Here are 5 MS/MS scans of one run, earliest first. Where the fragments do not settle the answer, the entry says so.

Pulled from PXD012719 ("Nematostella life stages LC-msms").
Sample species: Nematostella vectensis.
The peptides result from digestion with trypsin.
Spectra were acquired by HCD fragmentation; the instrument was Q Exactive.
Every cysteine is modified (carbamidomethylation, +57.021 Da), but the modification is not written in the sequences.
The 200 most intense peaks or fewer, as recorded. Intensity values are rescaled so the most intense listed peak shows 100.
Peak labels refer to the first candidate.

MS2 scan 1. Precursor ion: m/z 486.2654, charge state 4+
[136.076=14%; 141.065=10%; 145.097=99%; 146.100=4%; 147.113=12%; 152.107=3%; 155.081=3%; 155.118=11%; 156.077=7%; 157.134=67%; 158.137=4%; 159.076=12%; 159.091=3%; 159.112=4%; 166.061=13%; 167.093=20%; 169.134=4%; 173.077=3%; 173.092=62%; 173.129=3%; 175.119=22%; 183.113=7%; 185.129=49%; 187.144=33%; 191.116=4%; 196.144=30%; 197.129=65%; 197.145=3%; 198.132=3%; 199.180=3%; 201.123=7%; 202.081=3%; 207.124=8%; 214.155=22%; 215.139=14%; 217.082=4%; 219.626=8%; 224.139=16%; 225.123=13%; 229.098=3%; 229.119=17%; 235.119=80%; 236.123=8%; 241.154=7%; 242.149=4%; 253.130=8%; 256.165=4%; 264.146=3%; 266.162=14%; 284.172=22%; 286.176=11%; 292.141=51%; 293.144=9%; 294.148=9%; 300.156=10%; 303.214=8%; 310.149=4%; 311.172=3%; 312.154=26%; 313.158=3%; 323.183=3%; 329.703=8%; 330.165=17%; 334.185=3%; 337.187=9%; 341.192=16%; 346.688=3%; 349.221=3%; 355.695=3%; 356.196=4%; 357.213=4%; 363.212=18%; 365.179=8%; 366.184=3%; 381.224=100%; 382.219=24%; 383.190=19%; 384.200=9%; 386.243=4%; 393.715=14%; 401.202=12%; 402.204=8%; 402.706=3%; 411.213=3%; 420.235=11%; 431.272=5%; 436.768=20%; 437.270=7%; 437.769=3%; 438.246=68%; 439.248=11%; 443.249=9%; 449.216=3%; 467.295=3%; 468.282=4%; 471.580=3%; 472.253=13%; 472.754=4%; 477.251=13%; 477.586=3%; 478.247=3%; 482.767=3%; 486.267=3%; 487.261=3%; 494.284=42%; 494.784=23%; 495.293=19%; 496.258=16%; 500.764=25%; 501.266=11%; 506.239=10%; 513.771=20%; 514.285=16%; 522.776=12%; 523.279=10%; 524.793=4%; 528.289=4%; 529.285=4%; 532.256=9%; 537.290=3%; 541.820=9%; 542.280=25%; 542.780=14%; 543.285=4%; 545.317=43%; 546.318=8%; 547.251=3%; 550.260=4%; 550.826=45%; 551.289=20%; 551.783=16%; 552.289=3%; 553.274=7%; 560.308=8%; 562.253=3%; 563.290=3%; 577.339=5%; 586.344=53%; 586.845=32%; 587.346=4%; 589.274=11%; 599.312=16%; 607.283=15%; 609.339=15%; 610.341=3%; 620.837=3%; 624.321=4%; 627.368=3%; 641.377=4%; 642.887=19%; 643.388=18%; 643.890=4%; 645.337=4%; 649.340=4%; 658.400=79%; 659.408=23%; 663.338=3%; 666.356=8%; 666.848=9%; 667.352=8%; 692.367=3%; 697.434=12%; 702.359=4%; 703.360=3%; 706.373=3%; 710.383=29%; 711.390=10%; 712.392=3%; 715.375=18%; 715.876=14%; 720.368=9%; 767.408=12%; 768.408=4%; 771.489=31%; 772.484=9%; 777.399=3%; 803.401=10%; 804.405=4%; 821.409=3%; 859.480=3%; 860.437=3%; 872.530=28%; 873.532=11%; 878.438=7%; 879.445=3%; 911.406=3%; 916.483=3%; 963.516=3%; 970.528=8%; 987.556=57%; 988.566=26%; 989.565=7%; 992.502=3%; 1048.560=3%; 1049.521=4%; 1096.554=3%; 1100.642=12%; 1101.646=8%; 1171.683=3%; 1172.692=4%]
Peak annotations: none made
Best match: no reliable match

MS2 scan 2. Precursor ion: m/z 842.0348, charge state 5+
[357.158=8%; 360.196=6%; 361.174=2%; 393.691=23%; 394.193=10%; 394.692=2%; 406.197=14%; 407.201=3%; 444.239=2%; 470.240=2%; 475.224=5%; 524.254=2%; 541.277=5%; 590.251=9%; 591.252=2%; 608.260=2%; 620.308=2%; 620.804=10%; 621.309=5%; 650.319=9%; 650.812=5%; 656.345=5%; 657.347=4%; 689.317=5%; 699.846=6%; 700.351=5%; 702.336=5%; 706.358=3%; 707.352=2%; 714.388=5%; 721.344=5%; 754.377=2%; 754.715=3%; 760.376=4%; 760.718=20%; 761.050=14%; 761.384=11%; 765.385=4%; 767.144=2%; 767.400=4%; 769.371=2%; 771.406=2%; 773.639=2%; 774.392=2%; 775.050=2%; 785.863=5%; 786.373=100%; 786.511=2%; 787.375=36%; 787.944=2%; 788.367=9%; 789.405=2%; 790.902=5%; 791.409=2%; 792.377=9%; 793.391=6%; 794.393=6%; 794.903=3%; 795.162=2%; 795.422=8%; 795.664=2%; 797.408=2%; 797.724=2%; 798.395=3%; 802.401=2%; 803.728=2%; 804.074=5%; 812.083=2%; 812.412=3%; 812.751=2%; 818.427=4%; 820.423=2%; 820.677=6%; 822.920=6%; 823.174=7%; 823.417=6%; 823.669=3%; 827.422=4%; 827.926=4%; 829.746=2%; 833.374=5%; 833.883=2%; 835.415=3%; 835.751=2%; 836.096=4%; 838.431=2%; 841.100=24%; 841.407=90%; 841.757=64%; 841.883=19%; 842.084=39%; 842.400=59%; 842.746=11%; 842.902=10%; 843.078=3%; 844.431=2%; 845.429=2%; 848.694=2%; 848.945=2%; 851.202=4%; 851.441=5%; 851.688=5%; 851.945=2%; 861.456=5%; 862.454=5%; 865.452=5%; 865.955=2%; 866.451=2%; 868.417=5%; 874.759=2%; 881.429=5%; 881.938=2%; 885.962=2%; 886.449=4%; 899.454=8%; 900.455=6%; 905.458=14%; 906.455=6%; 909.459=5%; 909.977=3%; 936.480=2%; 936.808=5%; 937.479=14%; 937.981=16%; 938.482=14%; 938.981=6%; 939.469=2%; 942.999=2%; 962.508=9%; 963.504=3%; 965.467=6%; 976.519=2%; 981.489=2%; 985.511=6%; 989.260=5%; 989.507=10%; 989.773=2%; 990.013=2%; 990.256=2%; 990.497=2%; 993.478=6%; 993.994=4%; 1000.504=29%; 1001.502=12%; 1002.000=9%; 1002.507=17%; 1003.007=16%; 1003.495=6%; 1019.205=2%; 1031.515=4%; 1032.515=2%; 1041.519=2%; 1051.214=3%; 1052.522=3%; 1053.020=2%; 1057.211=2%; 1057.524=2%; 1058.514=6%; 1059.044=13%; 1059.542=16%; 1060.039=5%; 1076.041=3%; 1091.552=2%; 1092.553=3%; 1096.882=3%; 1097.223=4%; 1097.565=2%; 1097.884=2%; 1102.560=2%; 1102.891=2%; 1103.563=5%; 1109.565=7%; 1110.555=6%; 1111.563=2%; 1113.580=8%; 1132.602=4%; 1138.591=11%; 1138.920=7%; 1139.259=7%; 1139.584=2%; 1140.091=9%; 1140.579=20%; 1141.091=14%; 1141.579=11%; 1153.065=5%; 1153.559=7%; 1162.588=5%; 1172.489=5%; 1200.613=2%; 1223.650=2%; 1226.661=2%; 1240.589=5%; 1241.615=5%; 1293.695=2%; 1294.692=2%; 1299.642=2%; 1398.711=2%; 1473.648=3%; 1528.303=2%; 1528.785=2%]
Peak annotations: 360.196 y3, 475.224 y4, 590.251 y5, 689.317 y6, 786.373 y7, 393.691 y7 2+, 899.454 y8, 1000.504 y9, 1113.580 y10, 1226.661 y11, 885.962 y17 2+, 791.409 y37 5+, 608.260 b5, 721.344 b6, 361.174 b6 2+, 792.377 b7, 990.497 b9, 1162.588 b11, 1299.642 b12, 650.319 b12 2+, 1398.711 b13, 699.846 b13 2+, 881.429 b16 2+, 774.392 b21 3+, 812.083 b22 3+, 874.759 b24 3+, 936.480 b26 3+, 993.478 b28 3+, 1102.560 b31 3+, 848.945 y16-NH3 2+, 1294.692 y24-H2O 2+, 790.902 b15-H2O 2+, 965.467 b18-NH3 2+, 357.158 int(PCV), 470.240 int(PCVL), 541.277 int(PCVLA), 394.193 y7 2+ isotope, 394.692 y7 2+ 2nd isotope, 591.252 y5 isotope, 700.351 b13 2+ isotope, 787.375 y7 isotope, 812.412 b22 3+ isotope, 812.751 b22 3+ 2nd isotope, 881.938 b16 2+ isotope, 900.455 y8 isotope, 936.808 b26 3+ isotope, 1001.502 y9 isotope, 1002.507 y9 2nd isotope, 1102.891 b31 3+ isotope
Best match: HNPCVLAPTTAHVSLYKGCTILGMGKGNLITIPVDDNAR at M+2 (50%); or HNPCVLAPTTAHVSLYKGCTILGMGKGN[+0.9840]LITIPVDDNAR at M+1 (40%)
A deamidated peptide is hard to tell from a heavier isotope of the unmodified one.

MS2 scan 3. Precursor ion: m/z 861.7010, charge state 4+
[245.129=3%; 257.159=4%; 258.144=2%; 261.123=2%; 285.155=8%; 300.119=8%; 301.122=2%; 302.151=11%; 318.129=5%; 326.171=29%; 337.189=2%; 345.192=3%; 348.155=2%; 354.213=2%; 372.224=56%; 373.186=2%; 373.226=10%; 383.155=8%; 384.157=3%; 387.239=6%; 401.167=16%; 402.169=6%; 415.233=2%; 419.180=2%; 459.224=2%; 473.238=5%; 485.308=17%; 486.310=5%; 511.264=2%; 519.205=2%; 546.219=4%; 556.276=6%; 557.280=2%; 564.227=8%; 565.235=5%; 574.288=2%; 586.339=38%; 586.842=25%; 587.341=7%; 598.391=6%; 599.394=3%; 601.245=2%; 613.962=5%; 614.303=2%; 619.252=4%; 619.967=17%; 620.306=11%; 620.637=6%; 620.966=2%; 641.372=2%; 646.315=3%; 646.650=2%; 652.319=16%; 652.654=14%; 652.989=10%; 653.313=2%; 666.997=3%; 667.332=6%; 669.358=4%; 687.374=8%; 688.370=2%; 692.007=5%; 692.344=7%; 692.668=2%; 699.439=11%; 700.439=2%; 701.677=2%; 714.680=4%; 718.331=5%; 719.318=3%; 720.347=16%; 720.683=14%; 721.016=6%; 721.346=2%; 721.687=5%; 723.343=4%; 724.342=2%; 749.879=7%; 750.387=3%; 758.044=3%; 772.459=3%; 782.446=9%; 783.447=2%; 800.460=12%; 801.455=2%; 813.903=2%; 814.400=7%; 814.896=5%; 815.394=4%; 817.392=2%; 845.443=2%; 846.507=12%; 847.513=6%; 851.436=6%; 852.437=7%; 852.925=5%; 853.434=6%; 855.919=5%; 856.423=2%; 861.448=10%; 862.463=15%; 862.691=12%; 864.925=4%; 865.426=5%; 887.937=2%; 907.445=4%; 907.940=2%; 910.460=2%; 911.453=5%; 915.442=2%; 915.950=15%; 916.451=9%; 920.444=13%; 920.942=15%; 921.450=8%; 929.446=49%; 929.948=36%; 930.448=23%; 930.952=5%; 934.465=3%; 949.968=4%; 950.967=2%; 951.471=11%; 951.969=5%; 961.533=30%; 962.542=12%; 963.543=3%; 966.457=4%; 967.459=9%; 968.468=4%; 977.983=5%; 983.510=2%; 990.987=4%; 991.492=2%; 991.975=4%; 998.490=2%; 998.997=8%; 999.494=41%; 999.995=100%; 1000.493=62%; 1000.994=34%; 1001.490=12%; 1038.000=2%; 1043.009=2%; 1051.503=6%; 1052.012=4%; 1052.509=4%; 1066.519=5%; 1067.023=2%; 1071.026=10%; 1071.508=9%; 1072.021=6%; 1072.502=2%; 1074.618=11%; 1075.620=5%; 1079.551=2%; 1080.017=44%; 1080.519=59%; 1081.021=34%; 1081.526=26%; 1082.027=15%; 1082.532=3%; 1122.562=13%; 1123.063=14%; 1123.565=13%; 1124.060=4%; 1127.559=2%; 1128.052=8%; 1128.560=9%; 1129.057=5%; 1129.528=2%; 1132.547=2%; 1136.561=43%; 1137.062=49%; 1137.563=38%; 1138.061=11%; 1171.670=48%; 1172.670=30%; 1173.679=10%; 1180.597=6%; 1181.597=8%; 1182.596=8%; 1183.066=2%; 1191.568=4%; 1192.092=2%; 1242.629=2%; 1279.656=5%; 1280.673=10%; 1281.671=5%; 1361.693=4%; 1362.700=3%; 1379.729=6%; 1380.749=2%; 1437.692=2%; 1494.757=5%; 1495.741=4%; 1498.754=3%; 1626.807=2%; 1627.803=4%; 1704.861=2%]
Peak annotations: 372.224 y3, 485.308 y4, 598.391 y5, 699.439 y6, 846.507 y7, 961.533 y8, 1074.618 y9, 1171.670 y10, 586.339 y10 2+, 261.123 b2, 511.264 b4, 1361.693 b12, 1498.754 b13, 749.879 b13 2+, 1627.803 b14, 814.400 b14 2+, 864.925 b15 2+, 929.446 b16 2+, 619.967 b16 3+, 652.319 b17 3+, 1051.503 b18 2+, 1080.017 b19 2+, 720.347 b19 3+, 1136.561 b20 2+, 758.044 b20 3+, 257.159 y2-H2O, 258.144 y2-NH3, 354.213 y3-H2O, 855.919 b15-H2O 2+, 920.444 b16-H2O 2+, 1071.508 b19-NH3 2+, 1127.559 b20-H2O 2+, 1128.052 b20-NH3 2+, 861.448 parent 4+, 245.129 int(PF), 302.151 int(PFG), 326.171 int(PLD), 415.233 int(PFGL), 473.238 int(PLDF), 574.288 int(PLDFT), 687.374 int(PLDFTL), 373.226 y3 isotope, 486.310 y4 isotope, 586.842 y10 2+ isotope, 587.341 y10 2+ 2nd isotope, 599.394 y5 isotope, 620.306 b16 3+ isotope, 620.637 b16 3+ 2nd isotope, 620.966 b16 3+ 3rd isotope, 652.654 b17 3+ isotope, 652.989 b17 3+ 2nd isotope, 700.439 y6 isotope, 720.683 b19 3+ isotope, 721.016 b19 3+ 2nd isotope, 721.346 b19 3+ 3rd isotope, 750.387 b13 2+ isotope, 814.896 b14 2+ isotope, 815.394 b14 2+ 2nd isotope, 847.513 y7 isotope, 856.423 b15-H2O 2+ isotope, 865.426 b15 2+ isotope, 920.942 b16-H2O 2+ isotope, 921.450 b16-H2O 2+ 2nd isotope, 929.948 b16 2+ isotope, 930.448 b16 2+ 2nd isotope, 930.952 b16 2+ 3rd isotope, 962.542 y8 isotope, 963.543 y8 2nd isotope, 1052.012 b18 2+ isotope, 1052.509 b18 2+ 2nd isotope, 1075.620 y9 isotope, 1080.519 b19 2+ isotope, 1081.021 b19 2+ 2nd isotope, 1081.526 b19 2+ 3rd isotope, 1128.560 b20-NH3 2+ isotope, 1129.057 b20-NH3 2+ 2nd isotope, 1137.062 b20 2+ isotope, 1137.563 b20 2+ 2nd isotope, 1138.061 b20 2+ 3rd isotope, 1172.670 y10 isotope, 1173.679 y10 2nd isotope, 1362.700 b12 isotope
Best match: YPIHTGLQHSNIHETEPFGLPLDFTLLPQK at M+1 (99%)

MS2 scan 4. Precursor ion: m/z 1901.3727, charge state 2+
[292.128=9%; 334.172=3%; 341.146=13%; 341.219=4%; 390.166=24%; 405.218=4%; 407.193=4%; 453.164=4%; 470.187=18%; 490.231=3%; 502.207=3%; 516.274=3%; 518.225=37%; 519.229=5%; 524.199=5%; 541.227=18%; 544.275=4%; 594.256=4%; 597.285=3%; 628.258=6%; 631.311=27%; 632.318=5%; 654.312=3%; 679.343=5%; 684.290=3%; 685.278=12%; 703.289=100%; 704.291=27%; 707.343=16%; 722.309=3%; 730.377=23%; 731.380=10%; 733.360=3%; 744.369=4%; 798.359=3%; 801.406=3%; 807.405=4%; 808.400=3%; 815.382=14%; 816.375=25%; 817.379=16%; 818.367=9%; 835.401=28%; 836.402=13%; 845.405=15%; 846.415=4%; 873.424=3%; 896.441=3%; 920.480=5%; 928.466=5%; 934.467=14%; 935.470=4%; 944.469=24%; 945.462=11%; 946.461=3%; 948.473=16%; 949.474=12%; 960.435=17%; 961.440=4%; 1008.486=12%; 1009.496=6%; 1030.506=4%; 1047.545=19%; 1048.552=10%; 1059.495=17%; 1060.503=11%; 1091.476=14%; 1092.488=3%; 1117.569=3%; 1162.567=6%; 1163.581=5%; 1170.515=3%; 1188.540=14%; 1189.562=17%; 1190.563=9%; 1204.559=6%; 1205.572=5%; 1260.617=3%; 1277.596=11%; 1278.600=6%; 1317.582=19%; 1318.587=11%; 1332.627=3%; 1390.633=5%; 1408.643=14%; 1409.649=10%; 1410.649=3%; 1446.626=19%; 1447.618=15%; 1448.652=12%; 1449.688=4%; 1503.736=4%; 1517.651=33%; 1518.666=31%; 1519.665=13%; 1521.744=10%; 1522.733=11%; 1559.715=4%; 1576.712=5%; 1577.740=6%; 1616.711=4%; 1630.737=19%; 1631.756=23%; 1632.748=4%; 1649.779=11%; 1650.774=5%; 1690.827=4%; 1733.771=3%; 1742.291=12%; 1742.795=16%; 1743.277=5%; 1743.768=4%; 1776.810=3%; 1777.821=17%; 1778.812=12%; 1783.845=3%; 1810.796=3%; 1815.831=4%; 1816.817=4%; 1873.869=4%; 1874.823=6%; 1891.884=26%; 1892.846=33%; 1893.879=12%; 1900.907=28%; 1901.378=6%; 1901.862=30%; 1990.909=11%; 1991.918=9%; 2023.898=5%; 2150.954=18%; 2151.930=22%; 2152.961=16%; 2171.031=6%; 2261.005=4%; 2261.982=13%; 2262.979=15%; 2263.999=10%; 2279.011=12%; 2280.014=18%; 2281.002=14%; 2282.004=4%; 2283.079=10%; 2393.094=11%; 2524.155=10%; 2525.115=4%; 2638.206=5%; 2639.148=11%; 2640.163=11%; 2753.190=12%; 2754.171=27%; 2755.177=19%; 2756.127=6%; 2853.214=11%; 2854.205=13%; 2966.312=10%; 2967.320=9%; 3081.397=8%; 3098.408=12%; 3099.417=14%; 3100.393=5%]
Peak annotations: 703.289 y7, 816.375 y8, 944.469 y9, 1059.495 y10, 1188.540 y11, 1317.582 y12, 1446.626 y13, 1517.651 y14, 1630.737 y15, 1777.821 y16, 1891.884 y17, 1990.909 y18, 2150.954 y19, 2279.011 y20, 2638.206 y23, 2753.190 y24, 544.275 b5, 707.343 b6, 835.401 b7, 948.473 b8, 1047.545 b9, 1162.567 b10, 1277.596 b11, 1408.643 b12, 1521.744 b13, 1649.779 b14, 2283.079 b19, 1783.845 b30 2+, 685.278 y7-H2O, 798.359 y8-H2O, 1170.515 y11-H2O, 1873.869 y17-H2O, 1874.823 y17-NH3, 2261.005 y20-H2O, 2261.982 y20-NH3, 818.367 b7-NH3, 1030.506 b9-NH3, 1390.633 b12-H2O, 1503.736 b13-H2O, 1631.756 b14-H2O, 2152.961 b18-NH3, 2966.312 b25-H2O, 1810.796 b31-NH3 2+, 679.343 a6, 807.405 a7, 292.128 int(YQ), 341.146 int(PNE), 341.219 int(QLV), 390.166 int(PEY), 470.187 int(PNEE), 502.207 int(QCVN), 518.225 int(PEYQ), 541.227 int(PNEEA), 628.258 int(PNEEAS), 631.311 int(PEYQL), 730.377 int(PEYQLV), 519.229 int(PEYQ) isotope, 632.318 int(PEYQL) isotope, 704.291 y7 isotope, 731.380 int(PEYQLV) isotope, 817.379 y8 isotope, 836.402 b7 isotope, 949.474 b8 isotope, 1048.552 b9 isotope, 1060.503 y10 isotope, 1278.600 b11 isotope, 1318.587 y12 isotope, 1409.649 b12 isotope, 1410.649 b12 2nd isotope, 1447.618 y13 isotope, 1518.666 y14 isotope, 1519.665 y14 2nd isotope, 1632.748 b14-H2O isotope, 1650.774 b14 isotope, 1778.812 y16 isotope, 1991.918 y18 isotope, 2262.979 y20-NH3 isotope, 2263.999 y20-NH3 2nd isotope, 2280.014 y20 isotope, 2281.002 y20 2nd isotope, 2282.004 y20 3rd isotope, 2754.171 y24 isotope, 2755.177 y24 2nd isotope, 2967.320 b25-H2O isotope
Best match: IGFPEYQLVDDMIQCVNFLAEEEDKLPNEEASG at M+2 (65%); or IGFPEYQLVDDMIQCVN[+0.9840]FLAEEEDKLPNEEASG at M+1 (30%)
A deamidated peptide is hard to tell from a heavier isotope of the unmodified one.

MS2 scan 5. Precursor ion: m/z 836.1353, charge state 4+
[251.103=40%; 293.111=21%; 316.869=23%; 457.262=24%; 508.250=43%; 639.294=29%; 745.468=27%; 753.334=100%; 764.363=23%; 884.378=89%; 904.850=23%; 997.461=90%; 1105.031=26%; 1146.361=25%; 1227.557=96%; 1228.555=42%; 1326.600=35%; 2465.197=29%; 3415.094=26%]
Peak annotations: 508.250 y4, 639.294 y5, 753.334 y6, 884.378 y7, 997.461 y8, 1227.557 y10, 1326.600 y11, 251.103 b2, 293.111 int(EY), 1228.555 y10 isotope
Best match: SYIEEAESALATGTEYEGLVTEIMNMGFER at M+1 (90%)